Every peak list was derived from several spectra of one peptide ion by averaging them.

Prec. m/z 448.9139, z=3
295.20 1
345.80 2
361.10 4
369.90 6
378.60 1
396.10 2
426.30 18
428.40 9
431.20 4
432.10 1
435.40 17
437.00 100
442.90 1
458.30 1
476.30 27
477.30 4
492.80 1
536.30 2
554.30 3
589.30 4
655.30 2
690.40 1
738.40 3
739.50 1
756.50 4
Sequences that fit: {"HLFGVTTLDSVR": "firm"}
PTMs: none
Elemental formula: C60H97N17O18
Calculated mass: 1343.7197 Da
Intensity explained: 89%
Bond coverage: 5 of 11
Source protein: Malate dehydrogenase, mitochondrial (MDH1, Q9Y7R8)
Protein positions: 170-181
Taxon: Schizosaccharomyces pombe
Order taken from the database: H1-V5, S10-R12
Assignments: 361.10: y3 | 369.90: b7-H2O(2+) | 396.10: y7(2+) | 426.30: b8-H2O(2+) | 435.40: b8(2+) | 437.00: y8-H2O(2+) | 476.30: y4 | 477.30: y4 13C | 554.30: b5 | 589.30: y5 | 655.30: b6 | 690.40: y6 | 738.40: b7-H2O | 739.50: b7-H2O 13C | 756.50: b7

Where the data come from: Organism(s): Schizosaccharomyces pombe. Fragmentation mode: CID. Fragment masses are of low resolution, good to about 0.5 m/z.